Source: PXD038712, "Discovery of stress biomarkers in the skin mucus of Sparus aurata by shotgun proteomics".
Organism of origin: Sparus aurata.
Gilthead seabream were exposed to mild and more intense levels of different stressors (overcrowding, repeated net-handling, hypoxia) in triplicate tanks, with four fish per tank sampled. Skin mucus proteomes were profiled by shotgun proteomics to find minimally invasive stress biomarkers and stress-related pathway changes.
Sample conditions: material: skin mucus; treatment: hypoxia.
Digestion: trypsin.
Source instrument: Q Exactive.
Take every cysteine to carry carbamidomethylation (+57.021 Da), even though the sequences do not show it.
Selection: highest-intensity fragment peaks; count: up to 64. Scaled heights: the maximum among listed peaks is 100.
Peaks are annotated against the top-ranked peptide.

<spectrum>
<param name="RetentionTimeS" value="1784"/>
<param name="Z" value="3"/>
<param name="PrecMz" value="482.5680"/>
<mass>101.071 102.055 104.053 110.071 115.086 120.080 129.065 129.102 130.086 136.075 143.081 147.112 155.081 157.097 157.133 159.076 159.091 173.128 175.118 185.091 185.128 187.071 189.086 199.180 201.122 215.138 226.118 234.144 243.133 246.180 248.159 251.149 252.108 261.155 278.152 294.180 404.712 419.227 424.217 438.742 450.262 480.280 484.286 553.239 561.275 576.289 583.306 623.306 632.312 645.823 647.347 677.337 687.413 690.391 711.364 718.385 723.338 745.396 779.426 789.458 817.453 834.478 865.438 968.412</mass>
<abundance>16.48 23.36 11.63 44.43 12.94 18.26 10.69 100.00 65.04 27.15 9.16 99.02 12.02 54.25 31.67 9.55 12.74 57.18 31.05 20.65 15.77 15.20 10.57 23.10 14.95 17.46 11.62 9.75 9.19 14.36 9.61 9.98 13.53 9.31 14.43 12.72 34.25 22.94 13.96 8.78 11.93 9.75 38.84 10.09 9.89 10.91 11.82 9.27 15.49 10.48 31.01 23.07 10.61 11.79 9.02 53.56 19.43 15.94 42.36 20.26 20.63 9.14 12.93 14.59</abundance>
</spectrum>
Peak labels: 147.112 = y1 +K; 278.152 = y2 +M; 968.412 = y8; 553.239 = y9²⁺ +H; 129.102 = y1-H2O; 130.086 = y1-NH3; 199.180 = a2; 104.053 = Imm-M; 110.071 = Imm-H
Proposed peptide: IINHSTCNDLMK - 90%
Chemical formula: C59H100N18O20S2; Theoretical neutral mass: 1444.6803 Da; Precursor mass error: +1.3 ppm; Share of listed intensity explained: 27%; Bond coverage: 4 of 11; Protein: Suppressor of tumorigenicity 14 protein homolog (st14a, A0A671XMG9); Taxon: Sparus aurata; Order not shown by the fragments: I1-N3, S5-L10